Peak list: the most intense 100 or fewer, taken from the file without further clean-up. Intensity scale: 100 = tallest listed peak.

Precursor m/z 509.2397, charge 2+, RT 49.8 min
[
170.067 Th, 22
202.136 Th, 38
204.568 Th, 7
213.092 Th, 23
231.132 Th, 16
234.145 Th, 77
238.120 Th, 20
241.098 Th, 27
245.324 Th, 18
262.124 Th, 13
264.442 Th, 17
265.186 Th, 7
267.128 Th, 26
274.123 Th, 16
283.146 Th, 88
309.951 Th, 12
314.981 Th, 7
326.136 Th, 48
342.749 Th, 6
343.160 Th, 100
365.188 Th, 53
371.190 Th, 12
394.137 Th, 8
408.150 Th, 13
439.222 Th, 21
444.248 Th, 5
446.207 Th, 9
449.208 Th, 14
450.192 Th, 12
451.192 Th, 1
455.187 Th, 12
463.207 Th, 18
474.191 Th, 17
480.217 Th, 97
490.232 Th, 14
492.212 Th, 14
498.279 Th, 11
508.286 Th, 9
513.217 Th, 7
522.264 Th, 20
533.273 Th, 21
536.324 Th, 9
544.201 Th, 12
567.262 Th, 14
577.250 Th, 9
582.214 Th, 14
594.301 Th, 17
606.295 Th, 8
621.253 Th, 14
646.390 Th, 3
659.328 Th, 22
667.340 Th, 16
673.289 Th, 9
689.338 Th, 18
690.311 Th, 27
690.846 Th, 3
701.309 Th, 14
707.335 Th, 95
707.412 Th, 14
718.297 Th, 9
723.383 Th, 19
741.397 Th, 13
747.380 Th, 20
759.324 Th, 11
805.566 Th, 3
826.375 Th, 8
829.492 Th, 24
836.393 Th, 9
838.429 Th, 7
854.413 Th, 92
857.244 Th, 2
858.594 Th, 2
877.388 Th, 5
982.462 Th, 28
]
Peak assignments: 234.145 = y2, 365.188 = y3, 480.217 = y4, 707.335 = y6, 854.413 = y7, 689.338 = y6-H2O, 690.311 = y6-NH3, 836.393 = y7-H2O, 408.150 = b3-NH3, 283.146 = a2, 490.232 = internal FNID
Matches: {"YFNIDMSK": "almost certain"}
Modified residues: none; Molecular formula: C46H68N10O14S; Monoisotopic mass: 1016.4637 Da; Precursor error: +1.1 ppm; Share of listed intensity explained: 38%; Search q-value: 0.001; Protein: Uricase (Uox, P25688); Residues: 264-271; Organism: Mus musculus; Observed mass: 1016.465 Da

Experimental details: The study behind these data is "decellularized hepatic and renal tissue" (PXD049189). The sample originates from Mus musculus. Protein digestion was performed with trypsin. These spectra were measured on impact II.